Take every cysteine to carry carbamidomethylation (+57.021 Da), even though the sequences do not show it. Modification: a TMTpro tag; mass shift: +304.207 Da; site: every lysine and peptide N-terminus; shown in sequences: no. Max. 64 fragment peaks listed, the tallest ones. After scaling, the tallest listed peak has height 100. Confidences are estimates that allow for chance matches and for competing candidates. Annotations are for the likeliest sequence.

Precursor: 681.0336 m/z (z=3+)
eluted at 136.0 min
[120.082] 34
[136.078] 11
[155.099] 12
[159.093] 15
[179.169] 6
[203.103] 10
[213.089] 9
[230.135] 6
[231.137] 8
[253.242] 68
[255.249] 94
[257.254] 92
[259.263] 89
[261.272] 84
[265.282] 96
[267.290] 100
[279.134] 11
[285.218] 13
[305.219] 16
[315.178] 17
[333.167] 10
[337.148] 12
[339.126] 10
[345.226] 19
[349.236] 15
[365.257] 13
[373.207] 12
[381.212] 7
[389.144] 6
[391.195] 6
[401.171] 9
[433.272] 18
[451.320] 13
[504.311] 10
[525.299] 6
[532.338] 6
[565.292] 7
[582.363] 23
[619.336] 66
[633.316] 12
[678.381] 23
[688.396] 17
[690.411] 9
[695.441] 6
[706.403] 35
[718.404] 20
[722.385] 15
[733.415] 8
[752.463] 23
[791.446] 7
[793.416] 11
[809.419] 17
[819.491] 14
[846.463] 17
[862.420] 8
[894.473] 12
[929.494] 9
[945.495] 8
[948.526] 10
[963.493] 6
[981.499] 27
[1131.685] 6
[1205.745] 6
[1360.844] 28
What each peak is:
619.34: b(3)
120.08: immonium F
981.50: y(9)
718.40: b(4)
433.27: b(1)
846.46: b(5)
722.39: y(6)
894.47: y(8)
793.42: y(7)
504.31: b(2)
690.41: a(4)
929.49: b(6)-H2O
963.49: y(9)-H2O
Suggested sequence: QADVQTLSTAFEAVTR
Conf.: 0.99
Chemical formula: C82[13C]7H146N22[15N]2O30 | Calculated monoisotopic mass: 2040.0812 Da | Error: -1.1 ppm | Bonds covered: 9 of 15 | Taxon: Cricetulus griseus

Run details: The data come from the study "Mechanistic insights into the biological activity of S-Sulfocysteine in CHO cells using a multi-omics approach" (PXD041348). The sample was taken from Cricetulus griseus. Enzymatic digestion was performed using trypsin. Instrument: timsTOF Pro.